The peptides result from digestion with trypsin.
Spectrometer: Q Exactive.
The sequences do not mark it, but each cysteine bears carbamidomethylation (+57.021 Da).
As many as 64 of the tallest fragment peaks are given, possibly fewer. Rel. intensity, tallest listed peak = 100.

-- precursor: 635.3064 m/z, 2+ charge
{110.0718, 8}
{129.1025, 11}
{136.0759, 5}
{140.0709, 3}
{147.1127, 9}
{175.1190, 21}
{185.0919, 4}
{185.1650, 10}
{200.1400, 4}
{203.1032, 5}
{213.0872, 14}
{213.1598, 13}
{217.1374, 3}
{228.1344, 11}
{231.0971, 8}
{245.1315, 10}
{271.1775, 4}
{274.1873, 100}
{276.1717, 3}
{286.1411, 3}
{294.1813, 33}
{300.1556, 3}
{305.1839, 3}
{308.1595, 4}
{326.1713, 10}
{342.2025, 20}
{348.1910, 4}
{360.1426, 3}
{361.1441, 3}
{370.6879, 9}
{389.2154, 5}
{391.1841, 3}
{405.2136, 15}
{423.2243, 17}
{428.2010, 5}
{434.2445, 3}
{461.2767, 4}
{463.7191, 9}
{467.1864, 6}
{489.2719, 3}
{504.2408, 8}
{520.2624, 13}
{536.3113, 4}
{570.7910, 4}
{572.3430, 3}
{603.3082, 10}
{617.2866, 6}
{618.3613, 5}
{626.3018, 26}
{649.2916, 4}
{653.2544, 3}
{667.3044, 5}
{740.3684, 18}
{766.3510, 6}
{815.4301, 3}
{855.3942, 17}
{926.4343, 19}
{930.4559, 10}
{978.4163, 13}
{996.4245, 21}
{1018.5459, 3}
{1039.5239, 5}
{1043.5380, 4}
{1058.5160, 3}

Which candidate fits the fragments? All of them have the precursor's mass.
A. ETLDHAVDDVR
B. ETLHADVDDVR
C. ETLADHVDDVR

Candidate C, ETLADHVDDVR. b and y ions that find a matching peak: 13 for A, 13 for B and 17 for C.

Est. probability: 99%
Marked peaks:
110.0718 H immonium
175.1190 y1
203.1032 a2
213.0872 b2-H2O
231.0971 b2
274.1873 y2
300.1556 int(LAD)
326.1713 b3-H2O
370.6879 y6++
389.2154 y3
428.2010 y7++
463.7191 y8++
467.1864 int(DHVD)
504.2408 y4
520.2624 y9++
570.7910 y10++
603.3082 y5
626.3018 parent-H2O++
649.2916 b6-H2O
667.3044 b6
740.3684 y6
855.3942 y7
926.4343 y8
978.4163 b9-H2O
996.4245 b9
1039.5239 y9